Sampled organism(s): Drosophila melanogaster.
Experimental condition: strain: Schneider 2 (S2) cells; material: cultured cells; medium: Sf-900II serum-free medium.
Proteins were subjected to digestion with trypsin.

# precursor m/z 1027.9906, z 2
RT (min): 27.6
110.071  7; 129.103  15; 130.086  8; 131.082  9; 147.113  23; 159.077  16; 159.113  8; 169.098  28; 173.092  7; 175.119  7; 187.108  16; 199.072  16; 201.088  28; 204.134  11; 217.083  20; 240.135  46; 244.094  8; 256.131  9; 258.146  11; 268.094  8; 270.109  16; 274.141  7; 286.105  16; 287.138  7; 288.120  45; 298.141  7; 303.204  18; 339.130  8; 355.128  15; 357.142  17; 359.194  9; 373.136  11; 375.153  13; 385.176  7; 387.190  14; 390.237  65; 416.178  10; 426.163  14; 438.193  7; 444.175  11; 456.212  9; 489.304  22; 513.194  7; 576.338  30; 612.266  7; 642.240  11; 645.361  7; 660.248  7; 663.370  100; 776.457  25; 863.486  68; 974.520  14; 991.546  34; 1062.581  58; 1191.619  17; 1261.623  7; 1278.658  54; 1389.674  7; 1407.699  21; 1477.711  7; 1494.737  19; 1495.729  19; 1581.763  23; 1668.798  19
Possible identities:
1) VSAESSSESEAQSISSVSGVK (secure)
Chemical formula: C82H139N23O38; Calculated monoisotopic mass: 2053.9651 Da; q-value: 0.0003; Protein match: Karst, isoform E (kst, A8JNJ6); Order not fixed by the main ion series: V1-S2, G19-V20
Assigned peaks: {"663.370": "y7", "863.486": "y9", "390.237": "y4", "1062.581": "y11", "1278.658": "y13", "240.135": "b3-H2O", "288.120": "int SAE", "991.546": "y10", "576.338": "y6", "201.088": "int AE", "169.098": "b2-H2O", "776.457": "y8", "147.113": "y1", "1581.763": "y16", "489.304": "y5", "1407.699": "y14", "217.083": "int ES", "1668.798": "y17", "1495.729": "y15 13C", "1494.737": "y15", "303.204": "y3", "1191.619": "y12", "199.072": "int ES-H2O", "159.077": "int SA", "187.108": "b2", "270.109": "int SAE-H2O", "129.103": "y1-H2O", "387.190": "b4", "974.520": "y10-NH3", "375.153": "int SAES", "258.146": "b3", "416.178": "int SEAQ", "456.212": "b5-H2O", "256.131": "int SSV-H2O", "359.194": "a4", "131.082": "int SA-CO", "159.113": "a2", "130.086": "y1-NH3", "173.092": "int AE-CO", "645.361": "y7-H2O", "1477.711": "y15-NH3", "274.141": "int SSV", "287.138": "int AQS", "1261.623": "y13-NH3"}